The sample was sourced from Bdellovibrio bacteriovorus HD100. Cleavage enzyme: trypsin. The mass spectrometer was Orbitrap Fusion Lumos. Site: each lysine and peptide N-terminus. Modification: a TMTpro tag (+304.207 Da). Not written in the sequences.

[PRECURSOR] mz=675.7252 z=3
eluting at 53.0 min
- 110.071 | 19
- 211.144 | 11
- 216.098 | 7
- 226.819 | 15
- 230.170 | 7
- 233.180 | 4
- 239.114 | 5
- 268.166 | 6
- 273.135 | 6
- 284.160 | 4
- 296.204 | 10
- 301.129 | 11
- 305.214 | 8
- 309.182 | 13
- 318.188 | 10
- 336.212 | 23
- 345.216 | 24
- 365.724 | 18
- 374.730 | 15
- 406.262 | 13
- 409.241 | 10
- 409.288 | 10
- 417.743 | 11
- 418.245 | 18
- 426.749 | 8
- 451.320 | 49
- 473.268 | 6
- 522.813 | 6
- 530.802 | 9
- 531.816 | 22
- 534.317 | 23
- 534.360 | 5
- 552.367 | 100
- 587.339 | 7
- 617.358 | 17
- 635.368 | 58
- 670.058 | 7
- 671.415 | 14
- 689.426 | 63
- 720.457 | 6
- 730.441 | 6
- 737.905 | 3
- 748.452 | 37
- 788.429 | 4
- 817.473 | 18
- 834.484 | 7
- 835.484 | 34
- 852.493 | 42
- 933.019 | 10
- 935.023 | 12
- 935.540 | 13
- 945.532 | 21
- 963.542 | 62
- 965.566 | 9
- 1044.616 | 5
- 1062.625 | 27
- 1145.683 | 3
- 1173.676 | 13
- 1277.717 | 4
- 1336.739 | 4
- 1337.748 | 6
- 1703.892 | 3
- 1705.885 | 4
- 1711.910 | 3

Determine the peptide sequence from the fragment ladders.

The precursor appears at m/z 675.7252 with charge 3+; its neutral mass is 2024.154 Da.

y ions read from the C-terminal end; the starting point is water plus a proton (19.018):
y1 451.320: +432.302 = K(+304.21)
y2 552.367: +101.047 = T
y3 689.426: +137.059 = H
y4 852.493: +163.067 = Y
y5 965.566: +113.073 = L/I
y6 1062.625: +97.059 = P
y8 1277.717: +215.092 = a gap that fits N + T, or Q + S (order open)
Going from the last y ion to the whole peptide (MH+): 747.44 = an open gap

b ions, from the N-terminus, starting at a proton (1.007):
b1 406.262: +405.255 = T with the terminal +304.21
b2 534.317: +128.055 = Q
b3 635.368: +101.051 = T
b4 748.452: +113.084 = L/I
b5 835.484: +87.032 = S
b6 963.542: +128.058 = Q
b8 1173.676: +210.134 = a gap that fits L/I + P (order open)
b9 1336.739: +163.063 = Y
Gap between the last b ion and the whole peptide (MH+, less water): 670.41 = an open gap

The match is TQTLSQPLYHTK (calculated mass 2024.155 Da). The masses do not tell L from I, so that choice is not read from the ladders.

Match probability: 0.99
Fragment matches:
ion	m/z
imm. H	110.071
int. PL	211.144
int. SQ	216.098
int. HT	239.114
int. YH-CO	273.135
int. YH	301.129
intact tag	305.214
y3-H2O^2+	336.212
y3^2+	345.216
b1	406.262
y4-H2O^2+	417.743
y4^2+	426.749
y1	451.320
y6-H2O^2+	522.813
y6^2+	531.816
b2	534.317
y2-H2O	534.360
y2	552.367
b3-H2O	617.358
b3	635.368
y3-H2O	671.415
y3	689.426
a4	720.457
b4-H2O	730.441
b4	748.452
b5-H2O	817.473
y4-H2O	834.484
b5	835.484
y4	852.493
b6-H2O	945.532
b6	963.542
y5	965.566
y6-H2O	1044.616
y6	1062.625
a8	1145.683
b8	1173.676
y8	1277.717
b9	1336.739
b9 13C	1337.748